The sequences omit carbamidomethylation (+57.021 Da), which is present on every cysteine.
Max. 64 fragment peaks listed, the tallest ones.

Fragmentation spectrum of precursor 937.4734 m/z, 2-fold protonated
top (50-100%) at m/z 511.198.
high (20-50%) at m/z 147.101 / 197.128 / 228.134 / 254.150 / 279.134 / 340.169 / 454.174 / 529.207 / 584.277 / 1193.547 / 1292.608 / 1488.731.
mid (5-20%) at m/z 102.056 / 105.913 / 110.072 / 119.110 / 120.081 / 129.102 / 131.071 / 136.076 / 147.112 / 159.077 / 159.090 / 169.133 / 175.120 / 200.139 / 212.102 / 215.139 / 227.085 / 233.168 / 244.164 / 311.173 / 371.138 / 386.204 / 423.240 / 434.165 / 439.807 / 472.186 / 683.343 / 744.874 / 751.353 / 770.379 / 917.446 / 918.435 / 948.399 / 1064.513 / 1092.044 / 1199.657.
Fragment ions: y1 at 147.112, y5 at 584.277, y6 at 683.343, y7 at 770.379, y8 at 917.446, y9 at 1064.513, y10 at 1193.547, y11 at 1292.608, y13 at 1488.731, y13++ at 744.874, b2 at 159.077, b4 at 386.204, y1-H2O at 129.102, b3-H2O at 254.150, a3 at 244.164, immonium E at 102.056, immonium H at 110.072, immonium F at 120.081
Best candidate: GTINPVVEFFSVHNGEK
Confidence: 0.99
Modified residues: none
Molecular formula: C85H128N22O26
Mass error: -2.5 ppm
Explained intensity: 35%
Cleavages seen: 10 of 16
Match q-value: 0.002
Neutral mass: 1872.932 Da
Order not shown by the fragments: G1-T2, I3-N4, P5-V6, H13-E16

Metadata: The peptides result from digestion with trypsin. Fragmentation by HCD; spectra measured on Q Exactive HF.